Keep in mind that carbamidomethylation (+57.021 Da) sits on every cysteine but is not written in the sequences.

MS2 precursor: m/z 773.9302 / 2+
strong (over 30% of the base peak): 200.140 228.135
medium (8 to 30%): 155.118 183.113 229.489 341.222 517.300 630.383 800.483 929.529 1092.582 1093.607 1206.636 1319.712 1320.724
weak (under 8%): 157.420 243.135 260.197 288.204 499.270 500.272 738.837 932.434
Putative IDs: {"NILNYEGLLQEIK": "firm, 99%"}
Calculated monoisotopic mass: 1545.8403 Da; Error: +3.6 ppm; Share of listed intensity explained: 82%; Bonds covered: 8 of 12; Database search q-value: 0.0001
Ions assigned: 260.197 y2 +IK, 517.300 y4 +QE, 630.383 y5 +L, 800.483 y7 +GL, 929.529 y8 +E, 1092.582 y9 +Y, 1206.636 y10 +N, 1319.712 y11 +L, 228.135 b2 +NI, 341.222 b3 +L, 500.272 y4-NH3, 200.140 a2, 243.135 int(EI), 1320.724 y11 iso1

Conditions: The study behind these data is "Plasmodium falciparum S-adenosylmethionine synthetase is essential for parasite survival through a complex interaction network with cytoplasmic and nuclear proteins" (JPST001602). Sample details: organism: Plasmodium falciparum; strain: NF54; extract: streptavidin pull-down of biotinylated proteins; method: nanoLC-MS/MS Orbitrap Exploris 480 DDA positive mode. Peptides were generated by digestion with trypsin. Precursors were fragmented using HCD.